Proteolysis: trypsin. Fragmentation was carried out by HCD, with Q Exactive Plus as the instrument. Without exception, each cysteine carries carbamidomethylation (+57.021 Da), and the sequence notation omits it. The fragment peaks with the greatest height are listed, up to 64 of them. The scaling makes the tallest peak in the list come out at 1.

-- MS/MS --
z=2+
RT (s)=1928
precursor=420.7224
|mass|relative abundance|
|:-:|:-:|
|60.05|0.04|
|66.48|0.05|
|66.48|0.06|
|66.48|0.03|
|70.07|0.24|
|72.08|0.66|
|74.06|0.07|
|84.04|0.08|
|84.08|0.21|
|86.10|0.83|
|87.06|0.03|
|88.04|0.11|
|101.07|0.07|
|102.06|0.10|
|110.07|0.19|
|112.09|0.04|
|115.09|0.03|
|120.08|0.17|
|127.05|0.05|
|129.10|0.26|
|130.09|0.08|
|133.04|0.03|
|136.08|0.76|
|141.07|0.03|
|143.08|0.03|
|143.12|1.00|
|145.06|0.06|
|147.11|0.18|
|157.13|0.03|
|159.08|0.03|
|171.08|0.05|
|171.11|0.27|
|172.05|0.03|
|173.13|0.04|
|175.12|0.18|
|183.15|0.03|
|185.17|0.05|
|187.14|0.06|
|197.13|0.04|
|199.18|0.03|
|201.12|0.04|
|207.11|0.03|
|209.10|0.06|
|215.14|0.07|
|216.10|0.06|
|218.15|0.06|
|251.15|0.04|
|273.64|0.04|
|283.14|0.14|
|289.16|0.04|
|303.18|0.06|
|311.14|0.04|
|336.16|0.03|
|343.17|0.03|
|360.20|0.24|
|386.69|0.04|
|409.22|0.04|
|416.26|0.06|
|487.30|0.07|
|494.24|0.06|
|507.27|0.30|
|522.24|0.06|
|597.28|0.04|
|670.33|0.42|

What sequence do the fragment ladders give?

Precursor at m/z 420.7224 and 2+, hence neutral mass 839.430 Da.

y ladder, read from the C-terminal end, beginning with water plus a proton (19.018):
y1 175.12: +156.10 = R
y2 289.16: +114.04 = N
y3 360.20: +71.04 = A
y4 507.27: +147.07 = F
y5 670.33: +163.06 = Y
Interval from the last y ion to the full peptide (MH+): 170.11 = perhaps A + V, or G + L/I (order unknown)

So far the sequence reads {170.11}YFANR, with masses in place of the unread parts.

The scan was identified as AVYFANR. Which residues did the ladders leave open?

AV weighs 170.106, for the gap of 170.11.
The peptide's calculated mass is 839.429 Da.

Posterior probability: 0.99
Peak annotations: 72.08 -> immonium V; 87.06 -> immonium N; 112.09 -> immonium R-NH3; 120.08 -> immonium F; 136.08 -> immonium Y; 143.12 -> a2; 171.11 -> b2; 175.12 -> y1; 283.14 -> internal-YF-CO; 289.16 -> y2; 311.14 -> internal-YF; 343.17 -> y3-NH3; 360.20 -> y3; 507.27 -> y4; 670.33 -> y5